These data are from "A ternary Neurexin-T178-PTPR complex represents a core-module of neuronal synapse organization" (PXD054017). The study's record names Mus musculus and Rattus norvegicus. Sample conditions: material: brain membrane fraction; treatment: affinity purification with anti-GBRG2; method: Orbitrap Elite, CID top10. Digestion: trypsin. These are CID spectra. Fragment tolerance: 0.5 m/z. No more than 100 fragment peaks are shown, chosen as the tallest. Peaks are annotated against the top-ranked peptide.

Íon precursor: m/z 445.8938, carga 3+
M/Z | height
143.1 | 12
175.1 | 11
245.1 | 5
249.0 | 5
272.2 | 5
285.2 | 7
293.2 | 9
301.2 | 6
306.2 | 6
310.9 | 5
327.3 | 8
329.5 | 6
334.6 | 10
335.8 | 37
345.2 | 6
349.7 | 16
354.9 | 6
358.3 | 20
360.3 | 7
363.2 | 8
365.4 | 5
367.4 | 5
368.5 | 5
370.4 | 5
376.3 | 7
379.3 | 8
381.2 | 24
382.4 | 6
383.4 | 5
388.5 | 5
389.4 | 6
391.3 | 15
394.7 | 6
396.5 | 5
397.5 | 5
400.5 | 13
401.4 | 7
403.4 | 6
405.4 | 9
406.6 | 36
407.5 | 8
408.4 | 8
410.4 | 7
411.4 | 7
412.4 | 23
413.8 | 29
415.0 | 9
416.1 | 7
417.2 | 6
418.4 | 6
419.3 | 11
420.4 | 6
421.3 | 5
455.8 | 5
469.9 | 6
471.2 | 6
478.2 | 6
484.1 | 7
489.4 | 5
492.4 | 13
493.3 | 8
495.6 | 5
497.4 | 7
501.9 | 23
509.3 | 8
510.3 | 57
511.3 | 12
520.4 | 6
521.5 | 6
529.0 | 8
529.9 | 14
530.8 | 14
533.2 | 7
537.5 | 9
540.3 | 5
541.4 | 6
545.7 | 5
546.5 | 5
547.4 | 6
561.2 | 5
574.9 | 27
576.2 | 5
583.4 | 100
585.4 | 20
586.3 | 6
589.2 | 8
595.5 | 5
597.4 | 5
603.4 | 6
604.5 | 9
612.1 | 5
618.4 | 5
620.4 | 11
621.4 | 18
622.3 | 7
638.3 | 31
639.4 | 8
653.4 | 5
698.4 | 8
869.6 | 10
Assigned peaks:
381.2 y3
510.3 y4
638.3 y5
501.9 y8 2+
583.4 y9 2+
471.2 b3
585.4 b4
293.2 b4 2+
698.4 b5
349.7 b5 2+
413.8 b6 2+
143.1 a1
306.2 a2
511.3 y4 M+1
586.3 b4 M+1
639.4 y5 M+1
Best candidate: [Carbamidomethyl]-LYHNLQEYAK
Confidence: 50%
Runners-up: LYH[Carbamidomethyl]NLQEYAK, 15%; other, 35%
Positional isomers that this scan does not fully resolve.